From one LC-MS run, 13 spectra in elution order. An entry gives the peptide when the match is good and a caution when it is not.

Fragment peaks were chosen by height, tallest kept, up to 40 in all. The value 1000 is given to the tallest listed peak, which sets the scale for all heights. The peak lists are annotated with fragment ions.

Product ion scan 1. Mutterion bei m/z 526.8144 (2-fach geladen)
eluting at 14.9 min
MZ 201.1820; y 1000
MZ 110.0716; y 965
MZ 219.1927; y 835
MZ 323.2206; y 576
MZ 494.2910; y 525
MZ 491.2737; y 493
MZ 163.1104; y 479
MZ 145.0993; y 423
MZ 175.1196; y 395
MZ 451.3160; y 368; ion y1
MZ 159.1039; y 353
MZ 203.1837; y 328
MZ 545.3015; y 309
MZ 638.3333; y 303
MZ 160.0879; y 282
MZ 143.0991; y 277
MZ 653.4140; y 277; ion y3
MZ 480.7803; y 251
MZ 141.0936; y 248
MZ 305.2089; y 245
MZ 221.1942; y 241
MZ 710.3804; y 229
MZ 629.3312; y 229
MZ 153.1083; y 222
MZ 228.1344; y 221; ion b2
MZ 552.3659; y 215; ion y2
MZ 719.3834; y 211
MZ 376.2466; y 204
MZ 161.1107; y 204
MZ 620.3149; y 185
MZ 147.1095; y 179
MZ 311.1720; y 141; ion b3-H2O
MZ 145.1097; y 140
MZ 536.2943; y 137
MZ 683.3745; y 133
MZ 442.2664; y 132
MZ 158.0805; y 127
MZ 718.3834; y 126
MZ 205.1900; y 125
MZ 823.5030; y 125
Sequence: LNTATTK[iTRAQ8plex] - low, 55%

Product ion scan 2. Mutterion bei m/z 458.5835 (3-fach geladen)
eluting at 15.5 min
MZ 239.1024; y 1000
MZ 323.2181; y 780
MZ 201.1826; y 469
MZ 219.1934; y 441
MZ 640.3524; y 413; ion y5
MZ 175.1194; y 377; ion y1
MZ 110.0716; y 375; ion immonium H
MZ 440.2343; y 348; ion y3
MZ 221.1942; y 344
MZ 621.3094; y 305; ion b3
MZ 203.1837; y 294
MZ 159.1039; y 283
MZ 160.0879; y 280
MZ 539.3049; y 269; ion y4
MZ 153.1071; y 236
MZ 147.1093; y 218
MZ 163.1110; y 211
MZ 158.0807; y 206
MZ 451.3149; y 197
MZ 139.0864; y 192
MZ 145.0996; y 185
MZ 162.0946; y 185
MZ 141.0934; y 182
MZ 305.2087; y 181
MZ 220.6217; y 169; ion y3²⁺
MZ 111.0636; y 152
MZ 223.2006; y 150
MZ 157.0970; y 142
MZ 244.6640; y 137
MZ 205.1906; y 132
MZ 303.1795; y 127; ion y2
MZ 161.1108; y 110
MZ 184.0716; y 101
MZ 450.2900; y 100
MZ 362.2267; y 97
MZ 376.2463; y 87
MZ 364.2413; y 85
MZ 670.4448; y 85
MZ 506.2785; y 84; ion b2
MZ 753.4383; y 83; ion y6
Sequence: [iTRAQ8plex]-NSDLTVHQR - high, 99%
Modified residues: an iTRAQ 8-plex tag on the N-terminus | Molecular formula: C50[13C]7H96N19[15N]O19 | Cleavages seen: 7 of 8

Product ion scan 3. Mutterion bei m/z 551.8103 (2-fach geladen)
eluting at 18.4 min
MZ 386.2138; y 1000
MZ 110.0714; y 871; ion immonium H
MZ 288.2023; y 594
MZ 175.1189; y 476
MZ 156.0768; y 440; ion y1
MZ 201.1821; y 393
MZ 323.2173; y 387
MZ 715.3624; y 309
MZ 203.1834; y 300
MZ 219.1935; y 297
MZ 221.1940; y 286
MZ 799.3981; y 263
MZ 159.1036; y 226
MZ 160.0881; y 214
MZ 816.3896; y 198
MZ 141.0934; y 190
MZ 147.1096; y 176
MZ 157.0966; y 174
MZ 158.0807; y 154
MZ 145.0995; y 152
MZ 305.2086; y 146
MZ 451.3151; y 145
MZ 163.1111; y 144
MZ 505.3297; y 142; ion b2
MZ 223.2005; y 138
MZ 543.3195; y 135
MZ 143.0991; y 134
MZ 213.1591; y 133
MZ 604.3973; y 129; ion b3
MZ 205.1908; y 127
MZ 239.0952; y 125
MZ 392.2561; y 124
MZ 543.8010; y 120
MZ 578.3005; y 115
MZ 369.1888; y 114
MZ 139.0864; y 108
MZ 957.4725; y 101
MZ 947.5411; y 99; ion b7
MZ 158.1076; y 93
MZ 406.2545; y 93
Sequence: [iTRAQ8plex]-TVVATGNH - low, 60%

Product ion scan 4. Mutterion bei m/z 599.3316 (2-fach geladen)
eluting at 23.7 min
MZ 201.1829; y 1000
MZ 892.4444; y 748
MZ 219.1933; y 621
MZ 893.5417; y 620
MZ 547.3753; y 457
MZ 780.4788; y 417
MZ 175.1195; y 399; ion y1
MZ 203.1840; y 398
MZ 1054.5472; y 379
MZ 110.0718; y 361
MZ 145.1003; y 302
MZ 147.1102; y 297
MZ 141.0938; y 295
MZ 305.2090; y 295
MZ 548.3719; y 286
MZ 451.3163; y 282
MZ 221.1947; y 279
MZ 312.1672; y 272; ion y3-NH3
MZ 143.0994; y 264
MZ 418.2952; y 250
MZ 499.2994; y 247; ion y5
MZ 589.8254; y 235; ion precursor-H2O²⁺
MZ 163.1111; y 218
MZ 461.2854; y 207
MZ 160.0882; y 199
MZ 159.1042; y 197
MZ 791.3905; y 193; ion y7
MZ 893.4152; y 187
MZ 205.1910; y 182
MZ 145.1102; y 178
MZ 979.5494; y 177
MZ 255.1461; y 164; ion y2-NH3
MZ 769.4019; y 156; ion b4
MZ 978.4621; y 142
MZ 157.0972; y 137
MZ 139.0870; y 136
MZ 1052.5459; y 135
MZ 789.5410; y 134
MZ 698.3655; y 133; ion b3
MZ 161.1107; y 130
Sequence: [iTRAQ8plex]-TYEAVGPR with an M+1 precursor - high, 98%
Modified residues: an iTRAQ 8-plex tag on the N-terminus | Molecular formula: C46[13C]7H85N14[15N]O16 | Cleavages seen: 4 of 7

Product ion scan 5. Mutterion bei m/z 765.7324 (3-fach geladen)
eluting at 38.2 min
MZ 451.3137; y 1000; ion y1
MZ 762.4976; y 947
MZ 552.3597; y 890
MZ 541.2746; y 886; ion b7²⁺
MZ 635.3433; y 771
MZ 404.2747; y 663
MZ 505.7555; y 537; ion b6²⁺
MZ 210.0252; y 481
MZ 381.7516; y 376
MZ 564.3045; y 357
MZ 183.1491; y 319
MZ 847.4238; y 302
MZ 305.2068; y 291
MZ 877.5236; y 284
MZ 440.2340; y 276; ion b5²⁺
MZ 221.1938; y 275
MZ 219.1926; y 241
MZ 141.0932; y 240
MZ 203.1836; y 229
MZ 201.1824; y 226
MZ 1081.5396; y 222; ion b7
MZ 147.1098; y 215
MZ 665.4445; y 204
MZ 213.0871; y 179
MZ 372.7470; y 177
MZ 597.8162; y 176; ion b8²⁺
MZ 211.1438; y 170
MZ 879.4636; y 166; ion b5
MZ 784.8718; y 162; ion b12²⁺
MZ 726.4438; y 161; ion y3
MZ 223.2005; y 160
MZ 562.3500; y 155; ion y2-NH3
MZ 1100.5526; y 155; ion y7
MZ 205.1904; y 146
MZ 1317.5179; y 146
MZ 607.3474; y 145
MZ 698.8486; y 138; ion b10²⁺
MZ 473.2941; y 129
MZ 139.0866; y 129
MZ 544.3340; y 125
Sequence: [iTRAQ8plex]-RSEAMMALSDGDFQK[iTRAQ8plex] with an M+1 precursor - high, 99%
Modified residues: an iTRAQ 8-plex tag on the N-terminus and an iTRAQ 8-plex tag on K15 | Molecular formula: C83[13C]14H160N26[15N]2O31S2 | Cleavages seen: 7 of 14

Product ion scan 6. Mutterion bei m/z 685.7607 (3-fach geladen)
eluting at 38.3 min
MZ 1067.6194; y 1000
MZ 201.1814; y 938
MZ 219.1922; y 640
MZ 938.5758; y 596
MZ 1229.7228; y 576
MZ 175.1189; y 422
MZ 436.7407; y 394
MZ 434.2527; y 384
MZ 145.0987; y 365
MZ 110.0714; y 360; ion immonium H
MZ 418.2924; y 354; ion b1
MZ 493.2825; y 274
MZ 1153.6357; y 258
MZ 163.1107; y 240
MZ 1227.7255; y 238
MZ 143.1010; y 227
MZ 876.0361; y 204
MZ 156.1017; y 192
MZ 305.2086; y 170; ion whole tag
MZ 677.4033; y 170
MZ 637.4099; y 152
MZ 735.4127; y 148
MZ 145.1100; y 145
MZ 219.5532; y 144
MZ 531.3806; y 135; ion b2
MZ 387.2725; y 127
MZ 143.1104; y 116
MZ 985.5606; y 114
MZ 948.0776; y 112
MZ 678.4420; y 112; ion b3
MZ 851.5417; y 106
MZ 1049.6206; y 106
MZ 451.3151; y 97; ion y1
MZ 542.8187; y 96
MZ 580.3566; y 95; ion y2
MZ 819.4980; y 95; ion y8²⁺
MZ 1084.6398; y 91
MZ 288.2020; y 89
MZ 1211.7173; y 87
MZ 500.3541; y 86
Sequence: [iTRAQ8plex]-IIFHIK[iTRAQ8plex]DEK[iTRAQ8plex] - medium, 65%

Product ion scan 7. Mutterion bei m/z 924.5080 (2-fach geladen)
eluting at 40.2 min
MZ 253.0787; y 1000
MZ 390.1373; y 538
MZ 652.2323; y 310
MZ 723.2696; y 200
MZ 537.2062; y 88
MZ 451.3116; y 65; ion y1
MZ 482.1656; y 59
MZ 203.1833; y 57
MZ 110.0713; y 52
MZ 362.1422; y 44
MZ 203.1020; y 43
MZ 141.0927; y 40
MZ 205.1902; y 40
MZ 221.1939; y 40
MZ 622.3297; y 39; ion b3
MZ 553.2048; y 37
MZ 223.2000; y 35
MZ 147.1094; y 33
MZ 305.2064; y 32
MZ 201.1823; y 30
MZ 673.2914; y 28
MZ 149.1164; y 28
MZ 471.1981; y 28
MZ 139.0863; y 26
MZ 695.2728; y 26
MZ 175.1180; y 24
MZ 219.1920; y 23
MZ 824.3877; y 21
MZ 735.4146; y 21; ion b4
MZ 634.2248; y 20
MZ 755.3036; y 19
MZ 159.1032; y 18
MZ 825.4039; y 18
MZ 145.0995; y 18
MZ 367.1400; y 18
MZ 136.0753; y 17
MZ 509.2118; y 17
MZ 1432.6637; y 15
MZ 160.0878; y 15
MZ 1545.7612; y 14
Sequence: [iTRAQ8plex]-TTDLFTDEAVK[iTRAQ8plex] - very low, 25%

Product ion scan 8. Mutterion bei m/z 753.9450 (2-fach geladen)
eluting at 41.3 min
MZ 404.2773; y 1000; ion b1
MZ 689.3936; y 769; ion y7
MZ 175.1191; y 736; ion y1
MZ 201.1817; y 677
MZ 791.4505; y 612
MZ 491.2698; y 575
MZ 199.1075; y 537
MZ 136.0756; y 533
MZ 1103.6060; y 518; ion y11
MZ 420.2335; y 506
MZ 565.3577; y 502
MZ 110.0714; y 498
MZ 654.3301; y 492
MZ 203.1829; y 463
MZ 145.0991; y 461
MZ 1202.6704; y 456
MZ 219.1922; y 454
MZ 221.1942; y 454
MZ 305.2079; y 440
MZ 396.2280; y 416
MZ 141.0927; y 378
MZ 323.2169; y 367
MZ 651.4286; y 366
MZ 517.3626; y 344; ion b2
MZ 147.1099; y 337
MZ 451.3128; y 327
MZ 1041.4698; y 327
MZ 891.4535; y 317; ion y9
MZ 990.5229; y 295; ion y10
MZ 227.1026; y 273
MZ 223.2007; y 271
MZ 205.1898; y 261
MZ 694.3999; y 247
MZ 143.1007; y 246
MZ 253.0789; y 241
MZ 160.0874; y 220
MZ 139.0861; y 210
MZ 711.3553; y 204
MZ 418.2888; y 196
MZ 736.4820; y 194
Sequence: [iTRAQ8plex]-VLVSN[Deamidated]AATSALR - medium, 75%

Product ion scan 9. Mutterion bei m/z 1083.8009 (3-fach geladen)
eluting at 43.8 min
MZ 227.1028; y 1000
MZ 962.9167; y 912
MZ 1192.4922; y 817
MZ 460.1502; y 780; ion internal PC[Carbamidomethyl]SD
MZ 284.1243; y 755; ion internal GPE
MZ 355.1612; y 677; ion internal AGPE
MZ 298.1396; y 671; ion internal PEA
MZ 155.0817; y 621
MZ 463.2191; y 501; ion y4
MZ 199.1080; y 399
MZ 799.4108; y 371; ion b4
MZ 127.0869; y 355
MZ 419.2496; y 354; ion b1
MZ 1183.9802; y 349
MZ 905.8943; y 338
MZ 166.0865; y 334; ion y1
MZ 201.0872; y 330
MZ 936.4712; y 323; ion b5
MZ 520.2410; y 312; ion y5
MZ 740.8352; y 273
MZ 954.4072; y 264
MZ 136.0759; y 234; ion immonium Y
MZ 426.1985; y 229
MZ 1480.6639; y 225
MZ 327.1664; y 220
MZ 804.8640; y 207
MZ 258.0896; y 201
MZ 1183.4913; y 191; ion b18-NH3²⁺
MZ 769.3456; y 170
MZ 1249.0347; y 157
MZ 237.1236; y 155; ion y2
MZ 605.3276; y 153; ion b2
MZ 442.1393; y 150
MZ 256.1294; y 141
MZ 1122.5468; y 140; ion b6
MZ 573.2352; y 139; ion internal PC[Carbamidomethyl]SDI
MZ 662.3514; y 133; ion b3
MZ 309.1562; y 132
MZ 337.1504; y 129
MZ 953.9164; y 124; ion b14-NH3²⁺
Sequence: [iTRAQ8plex]-NWGHHWNENGASDNPC[Carbamidomethyl]SDIYAGPEAF - fairly high, 90%
Modified residues: an iTRAQ 8-plex tag on the N-terminus and carbamidomethylation on C16 | Molecular formula: C135[13C]7H193N40[15N]O46S | Cleavages seen: 10 of 25

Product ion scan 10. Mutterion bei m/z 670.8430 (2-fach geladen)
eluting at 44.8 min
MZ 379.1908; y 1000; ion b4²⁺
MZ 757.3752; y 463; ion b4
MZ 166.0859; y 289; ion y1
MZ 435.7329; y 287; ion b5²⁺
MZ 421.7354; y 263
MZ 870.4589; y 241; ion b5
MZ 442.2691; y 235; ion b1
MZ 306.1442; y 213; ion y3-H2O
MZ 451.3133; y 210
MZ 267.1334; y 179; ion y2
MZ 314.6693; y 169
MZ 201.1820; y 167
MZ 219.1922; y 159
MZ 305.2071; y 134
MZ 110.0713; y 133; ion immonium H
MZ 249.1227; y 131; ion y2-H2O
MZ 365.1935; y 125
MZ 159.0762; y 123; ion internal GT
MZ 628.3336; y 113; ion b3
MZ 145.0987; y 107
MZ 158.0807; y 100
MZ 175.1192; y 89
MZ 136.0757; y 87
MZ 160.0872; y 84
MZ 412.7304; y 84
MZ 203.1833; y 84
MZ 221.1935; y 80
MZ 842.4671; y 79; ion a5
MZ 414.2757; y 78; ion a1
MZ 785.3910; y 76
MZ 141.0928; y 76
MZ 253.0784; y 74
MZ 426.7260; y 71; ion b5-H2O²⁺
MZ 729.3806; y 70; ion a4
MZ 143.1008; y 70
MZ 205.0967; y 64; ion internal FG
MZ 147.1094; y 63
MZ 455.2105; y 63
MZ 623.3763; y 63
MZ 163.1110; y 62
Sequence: [iTRAQ8plex]-HGEEIFGTF - high, 99%
Modified residues: an iTRAQ 8-plex tag on the N-terminus | Molecular formula: C55[13C]7H89N14[15N]O18 | Cleavages seen: 6 of 8

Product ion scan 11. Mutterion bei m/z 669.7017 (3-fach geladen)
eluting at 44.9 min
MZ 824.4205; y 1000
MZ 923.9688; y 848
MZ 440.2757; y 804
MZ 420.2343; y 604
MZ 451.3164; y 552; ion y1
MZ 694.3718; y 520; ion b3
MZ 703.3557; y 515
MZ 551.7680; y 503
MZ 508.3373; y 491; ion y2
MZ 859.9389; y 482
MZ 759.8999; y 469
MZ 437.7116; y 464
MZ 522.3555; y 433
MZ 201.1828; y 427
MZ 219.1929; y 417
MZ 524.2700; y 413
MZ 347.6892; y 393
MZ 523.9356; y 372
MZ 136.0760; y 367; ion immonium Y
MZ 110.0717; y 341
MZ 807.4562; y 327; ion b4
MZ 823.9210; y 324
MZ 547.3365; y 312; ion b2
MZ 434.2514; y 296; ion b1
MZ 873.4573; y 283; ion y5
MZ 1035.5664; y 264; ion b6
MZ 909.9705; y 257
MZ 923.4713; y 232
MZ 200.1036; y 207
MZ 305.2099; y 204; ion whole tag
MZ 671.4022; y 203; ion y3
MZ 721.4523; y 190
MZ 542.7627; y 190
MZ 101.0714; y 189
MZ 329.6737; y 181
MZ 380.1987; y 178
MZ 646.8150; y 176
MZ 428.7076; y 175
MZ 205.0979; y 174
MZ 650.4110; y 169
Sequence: [iTRAQ8plex]-EIM[Oxidation]LLDVN[Deamidated]SYGK[iTRAQ8plex] - fairly high, 95%
Modified residues: an iTRAQ 8-plex tag on the N-terminus, oxidation on M3, deamidation on N8 and an iTRAQ 8-plex tag on K12 | Molecular formula: C75[13C]14H147N19[15N]2O28S | Cleavages seen: 9 of 11

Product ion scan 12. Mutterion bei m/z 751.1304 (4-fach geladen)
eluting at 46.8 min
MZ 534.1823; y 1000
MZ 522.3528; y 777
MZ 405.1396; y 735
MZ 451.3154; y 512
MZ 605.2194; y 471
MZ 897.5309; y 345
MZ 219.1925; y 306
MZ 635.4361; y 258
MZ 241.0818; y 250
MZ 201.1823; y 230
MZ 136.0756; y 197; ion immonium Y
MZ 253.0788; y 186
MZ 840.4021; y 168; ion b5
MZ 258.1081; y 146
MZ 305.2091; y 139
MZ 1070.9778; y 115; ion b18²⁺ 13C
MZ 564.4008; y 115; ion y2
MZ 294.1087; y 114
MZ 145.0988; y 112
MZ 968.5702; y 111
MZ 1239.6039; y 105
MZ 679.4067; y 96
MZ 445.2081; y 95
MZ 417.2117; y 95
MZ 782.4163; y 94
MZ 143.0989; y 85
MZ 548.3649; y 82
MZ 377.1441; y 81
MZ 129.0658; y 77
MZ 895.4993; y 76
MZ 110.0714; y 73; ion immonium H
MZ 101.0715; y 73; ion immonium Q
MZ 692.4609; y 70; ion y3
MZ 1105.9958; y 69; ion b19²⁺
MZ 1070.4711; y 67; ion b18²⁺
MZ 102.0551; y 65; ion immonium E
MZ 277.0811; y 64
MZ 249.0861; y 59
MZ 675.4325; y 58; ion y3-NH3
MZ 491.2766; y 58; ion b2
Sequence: [iTRAQ8plex]-ADSFDPAADLSHYSDGGEAVQK[iTRAQ8plex]L - fairly high, 90%
Modified residues: an iTRAQ 8-plex tag on the N-terminus and an iTRAQ 8-plex tag on K22 | Molecular formula: C117[13C]14H201N33[15N]2O45 | Cleavages seen: 6 of 22

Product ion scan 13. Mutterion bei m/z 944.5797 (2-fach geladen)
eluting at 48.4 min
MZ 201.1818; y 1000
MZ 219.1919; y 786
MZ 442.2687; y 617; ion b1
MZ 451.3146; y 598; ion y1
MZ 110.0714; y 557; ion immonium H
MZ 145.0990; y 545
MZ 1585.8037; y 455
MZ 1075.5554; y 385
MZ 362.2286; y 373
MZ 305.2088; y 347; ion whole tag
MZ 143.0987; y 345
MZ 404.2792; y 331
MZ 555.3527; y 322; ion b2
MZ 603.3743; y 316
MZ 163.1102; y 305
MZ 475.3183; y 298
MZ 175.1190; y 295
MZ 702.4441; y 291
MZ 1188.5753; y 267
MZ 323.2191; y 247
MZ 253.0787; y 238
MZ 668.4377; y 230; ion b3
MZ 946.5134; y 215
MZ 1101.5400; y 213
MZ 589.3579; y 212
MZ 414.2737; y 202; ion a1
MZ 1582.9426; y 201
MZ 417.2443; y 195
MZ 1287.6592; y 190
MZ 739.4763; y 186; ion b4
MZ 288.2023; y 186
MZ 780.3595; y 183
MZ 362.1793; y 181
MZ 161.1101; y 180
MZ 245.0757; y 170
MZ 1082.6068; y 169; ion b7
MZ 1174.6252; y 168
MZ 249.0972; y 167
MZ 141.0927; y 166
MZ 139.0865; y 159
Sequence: [iTRAQ8plex]-HLLAVEDLLQK[iTRAQ8plex] with an M+1 precursor - high, 98%
Modified residues: an iTRAQ 8-plex tag on the N-terminus and an iTRAQ 8-plex tag on K11 | Molecular formula: C72[13C]14H147N21[15N]2O23 | Cleavages seen: 6 of 10

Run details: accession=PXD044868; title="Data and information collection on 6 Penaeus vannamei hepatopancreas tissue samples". The sample is from Penaeus vannamei. The proteins underwent trypsin digestion. Tandem mass spectra were obtained on Q Exactive HF.